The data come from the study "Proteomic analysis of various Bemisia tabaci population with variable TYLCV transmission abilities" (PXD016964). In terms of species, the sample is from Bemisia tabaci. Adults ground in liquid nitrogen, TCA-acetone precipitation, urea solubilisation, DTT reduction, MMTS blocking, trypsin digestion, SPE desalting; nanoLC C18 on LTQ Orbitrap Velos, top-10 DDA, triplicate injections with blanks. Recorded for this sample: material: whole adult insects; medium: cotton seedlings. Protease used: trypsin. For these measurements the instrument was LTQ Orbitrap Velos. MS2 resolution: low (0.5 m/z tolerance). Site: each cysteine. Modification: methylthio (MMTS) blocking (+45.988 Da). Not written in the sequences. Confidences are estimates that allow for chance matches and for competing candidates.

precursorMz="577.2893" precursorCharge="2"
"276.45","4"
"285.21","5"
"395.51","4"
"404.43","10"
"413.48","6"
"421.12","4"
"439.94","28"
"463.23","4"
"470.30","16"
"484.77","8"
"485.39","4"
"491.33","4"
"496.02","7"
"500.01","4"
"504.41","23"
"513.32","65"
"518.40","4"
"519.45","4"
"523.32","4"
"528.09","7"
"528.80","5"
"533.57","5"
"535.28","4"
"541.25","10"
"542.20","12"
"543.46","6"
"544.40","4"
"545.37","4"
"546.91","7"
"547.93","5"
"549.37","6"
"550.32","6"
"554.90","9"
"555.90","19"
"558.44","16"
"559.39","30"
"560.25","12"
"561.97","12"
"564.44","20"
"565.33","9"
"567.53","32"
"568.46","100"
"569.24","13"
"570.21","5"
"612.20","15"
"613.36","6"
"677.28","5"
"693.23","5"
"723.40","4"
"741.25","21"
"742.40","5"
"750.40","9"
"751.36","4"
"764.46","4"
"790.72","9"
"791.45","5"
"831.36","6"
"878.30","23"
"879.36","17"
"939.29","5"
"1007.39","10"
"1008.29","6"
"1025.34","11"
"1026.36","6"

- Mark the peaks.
  439.94 y8(2+) or b8(2+)
513.32 y9(2+)
541.25 y5
542.20 b4
568.46 parent-H2O(2+)
612.20 y6
741.25 y7
742.40 y7 isotope
750.40 b6
751.36 b6 isotope
878.30 y8 or b8
1007.39 b9
1025.34 y9
1026.36 y9 isotope

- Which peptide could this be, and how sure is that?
  KFHEAHGAEK, 0.99